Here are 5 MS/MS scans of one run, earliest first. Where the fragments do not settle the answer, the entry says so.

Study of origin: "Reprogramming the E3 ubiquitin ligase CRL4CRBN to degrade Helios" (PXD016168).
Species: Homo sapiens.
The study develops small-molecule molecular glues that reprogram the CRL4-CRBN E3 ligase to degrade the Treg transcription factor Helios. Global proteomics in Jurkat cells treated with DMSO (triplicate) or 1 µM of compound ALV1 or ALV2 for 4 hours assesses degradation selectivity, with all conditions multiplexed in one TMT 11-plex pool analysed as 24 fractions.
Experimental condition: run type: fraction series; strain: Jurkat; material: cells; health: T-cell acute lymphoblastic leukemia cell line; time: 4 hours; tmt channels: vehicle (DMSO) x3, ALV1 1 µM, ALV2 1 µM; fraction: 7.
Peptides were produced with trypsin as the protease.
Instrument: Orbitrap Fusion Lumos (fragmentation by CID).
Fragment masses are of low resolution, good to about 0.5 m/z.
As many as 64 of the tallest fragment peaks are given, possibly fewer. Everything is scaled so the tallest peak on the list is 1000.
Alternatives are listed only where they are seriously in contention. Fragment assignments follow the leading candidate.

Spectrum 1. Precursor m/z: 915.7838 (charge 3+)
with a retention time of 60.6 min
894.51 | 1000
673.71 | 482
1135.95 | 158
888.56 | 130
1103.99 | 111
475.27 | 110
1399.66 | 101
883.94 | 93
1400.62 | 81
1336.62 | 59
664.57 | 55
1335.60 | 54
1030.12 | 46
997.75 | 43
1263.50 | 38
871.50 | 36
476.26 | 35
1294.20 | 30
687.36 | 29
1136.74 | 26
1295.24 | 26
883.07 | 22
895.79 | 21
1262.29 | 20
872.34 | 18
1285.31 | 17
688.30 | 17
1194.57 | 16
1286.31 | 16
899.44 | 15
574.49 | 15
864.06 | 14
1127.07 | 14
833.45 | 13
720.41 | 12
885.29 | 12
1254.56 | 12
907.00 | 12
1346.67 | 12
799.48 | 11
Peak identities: y3 = 475.27; y3 iso1 = 476.26; y9-H2O++ = 664.57; y9++ = 673.71; y5 = 687.36; y5 iso1 = 688.30; b16++ = 1135.95; b10 = 1399.66; b10 iso1 = 1400.62
Candidates, best first:
* (+229.16)-QAQYLGM(+15.99)SC(+57.02)DGPFK(+229.16)PDHYR isolated at M+1 75%
Measured neutral mass: 2744.330 Da (M+1 peak)

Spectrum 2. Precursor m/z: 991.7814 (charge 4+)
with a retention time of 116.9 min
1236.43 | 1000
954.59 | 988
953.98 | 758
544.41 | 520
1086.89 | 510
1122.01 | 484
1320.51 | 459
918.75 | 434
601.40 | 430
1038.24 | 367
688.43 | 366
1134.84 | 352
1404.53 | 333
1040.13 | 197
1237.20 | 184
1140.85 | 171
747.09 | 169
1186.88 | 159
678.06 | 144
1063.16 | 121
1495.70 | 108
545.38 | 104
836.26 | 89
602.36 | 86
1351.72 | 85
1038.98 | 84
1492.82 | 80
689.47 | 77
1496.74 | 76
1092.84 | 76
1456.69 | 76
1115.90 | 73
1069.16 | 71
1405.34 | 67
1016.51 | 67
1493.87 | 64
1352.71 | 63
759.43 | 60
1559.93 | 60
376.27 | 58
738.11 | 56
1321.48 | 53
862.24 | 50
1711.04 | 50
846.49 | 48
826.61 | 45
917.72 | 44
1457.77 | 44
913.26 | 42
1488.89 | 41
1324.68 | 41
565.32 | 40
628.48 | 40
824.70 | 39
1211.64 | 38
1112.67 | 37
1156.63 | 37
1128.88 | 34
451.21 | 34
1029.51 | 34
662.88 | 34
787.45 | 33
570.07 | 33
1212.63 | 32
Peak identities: y1 = 376.27; b6++ = 451.21; y3 = 544.41; y3 iso1 = 545.38; y4 = 601.40; y4 iso1 = 602.36; b9++ = 628.48; y13++ = 662.88; b10++ = 678.06; y5 = 688.43; y5 iso1 = 689.47; y15++ = 747.09; y6 = 759.43; b13++ = 826.61; y7 = 846.49; b14++ = 862.24; y8 = 917.72; b15++ = 918.75; b16++ = 953.98; b18++ = 1038.24; b19++ = 1086.89; b20++ = 1122.01; b21++ = 1186.88; b22++ = 1236.43; b24++ = 1320.51; y13 = 1324.68; b26++ = 1404.53; y15 = 1492.82; y15 iso1 = 1493.87
Candidates, best first:
* (+229.16)-ASNDQRPQEVPAEALAPAPAEVPAPAPAAASASGPAK(+229.16) isolated at M+1 98%
Molecular formula: C167[13C]8H282N46[15N]2O56; Protein's organism: Homo sapiens; Measured neutral mass: 3963.096 Da (M+1 peak); Order taken from the database: A1-R6, P7-E9, P11-E13, P17-A18, P23-A24, P25-A26, P27-A29, P35-A36

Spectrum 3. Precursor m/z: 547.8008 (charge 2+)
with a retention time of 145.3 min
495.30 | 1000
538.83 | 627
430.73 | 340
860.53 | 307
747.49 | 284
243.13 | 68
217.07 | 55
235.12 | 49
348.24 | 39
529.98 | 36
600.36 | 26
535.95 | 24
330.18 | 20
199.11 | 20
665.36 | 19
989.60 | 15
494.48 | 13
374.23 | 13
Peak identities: y2-H2O = 217.07; y2 = 235.12; y3-H2O = 330.18; y3 = 348.24; y4 = 495.30; parent-H2O++ = 538.83; b4 = 600.36; y6 = 665.36; b5 = 747.49; b6 = 860.53; b7 = 989.60
Candidates, best first:
* (+229.16)-AELGFLES 99%
Molecular formula: C47[13C]4H80N9[15N]O16; Protein's organism: Homo sapiens; Measured neutral mass: 1093.587 Da; Peptide ends: one end was not made by the enzyme; Order taken from the database: A1-E2, L3-G4

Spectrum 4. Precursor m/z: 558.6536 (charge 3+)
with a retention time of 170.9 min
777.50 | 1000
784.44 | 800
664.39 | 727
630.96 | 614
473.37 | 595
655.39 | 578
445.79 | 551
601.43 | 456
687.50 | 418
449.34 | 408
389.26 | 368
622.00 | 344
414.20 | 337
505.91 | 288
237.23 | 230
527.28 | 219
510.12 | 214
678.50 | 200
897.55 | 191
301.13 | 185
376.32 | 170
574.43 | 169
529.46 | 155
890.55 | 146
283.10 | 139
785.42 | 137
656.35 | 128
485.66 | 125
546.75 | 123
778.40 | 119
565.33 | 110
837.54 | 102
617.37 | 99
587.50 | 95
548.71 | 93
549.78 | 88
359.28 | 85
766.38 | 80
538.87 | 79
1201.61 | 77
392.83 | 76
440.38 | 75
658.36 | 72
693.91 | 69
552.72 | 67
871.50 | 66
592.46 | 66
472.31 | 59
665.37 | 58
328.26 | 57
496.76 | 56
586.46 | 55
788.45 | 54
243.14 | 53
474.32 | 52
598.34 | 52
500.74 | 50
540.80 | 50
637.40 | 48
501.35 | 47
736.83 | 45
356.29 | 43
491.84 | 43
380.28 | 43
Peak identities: y7++ = 328.26; y3 = 359.28; b5++ = 389.26; y8++ = 392.83; y9-H2O++ = 440.38; b6++ = 445.79; y9++ = 449.34; y4 = 472.31; b7-H2O++ = 501.35; y10++ = 505.91; b7++ = 510.12; y5 = 529.46; b8++ = 538.87; parent-H2O+++ = 552.72; b3 = 565.33; y6 = 598.34; y7-H2O = 637.40; y7 = 655.39; y7 iso1 = 656.35; b11++ = 658.36; b4 = 664.39; b12++ = 693.91; b5 = 777.50; b5 iso1 = 778.40; y8 = 784.44; y8 iso1 = 785.42; b6 = 890.55; y9 = 897.55
Candidates, best first:
* (+229.16)-DYGVLLEGS(-18.01)GLALR 90%
Molecular formula: C73[13C]4H125N18[15N]O22; Protein's organism: Homo sapiens; Measured neutral mass: 1672.939 Da; Order taken from the database: D1-G3, L13-R14

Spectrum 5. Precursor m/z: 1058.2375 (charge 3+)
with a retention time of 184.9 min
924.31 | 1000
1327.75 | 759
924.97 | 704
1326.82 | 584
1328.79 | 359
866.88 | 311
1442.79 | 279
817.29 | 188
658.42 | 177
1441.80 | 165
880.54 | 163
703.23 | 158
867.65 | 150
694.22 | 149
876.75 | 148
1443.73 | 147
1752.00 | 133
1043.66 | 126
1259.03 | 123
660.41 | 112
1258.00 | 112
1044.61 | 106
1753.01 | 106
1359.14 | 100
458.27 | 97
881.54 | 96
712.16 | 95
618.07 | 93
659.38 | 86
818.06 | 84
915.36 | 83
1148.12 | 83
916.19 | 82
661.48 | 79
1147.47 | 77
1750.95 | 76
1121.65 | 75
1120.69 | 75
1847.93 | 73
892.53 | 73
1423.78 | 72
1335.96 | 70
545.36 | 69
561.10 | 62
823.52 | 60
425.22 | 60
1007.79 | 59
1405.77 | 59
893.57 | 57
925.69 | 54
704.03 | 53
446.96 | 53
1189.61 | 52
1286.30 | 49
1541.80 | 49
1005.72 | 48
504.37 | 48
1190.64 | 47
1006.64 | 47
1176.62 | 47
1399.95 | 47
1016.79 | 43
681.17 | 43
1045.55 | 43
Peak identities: b6++ = 446.96; b2 = 458.27; y2 = 504.37; b3 = 545.36; b9++ = 618.07; b4 = 658.42; b4 iso1 = 659.38; y4 = 660.41; b11++ = 712.16; b13++ = 817.29; y5 = 823.52; b14++ = 866.88; y6 = 880.54; y6 iso1 = 881.54; b6 = 892.53; b15-H2O++ or b15-NH3++ = 915.36; b15++ = 924.31; b7 = 1005.72; y7 = 1043.66; b8 = 1120.69; y21++ = 1258.00; y10 = 1326.82; b11-NH3 = 1405.77; y11-H2O = 1423.78; y11 = 1441.80; y14 = 1750.95
Candidates, best first:
* (+229.16)-IDSIPHLN(+0.98)NSTPLVDPSVYGYGVQK(+229.16) 80%
* (+229.16)-IDSIPHLNN(+0.98)STPLVDPSVYGYGVQK(+229.16) 15%
Localization is not certain.
Protein's organism: Homo sapiens; Measured neutral mass: 3171.691 Da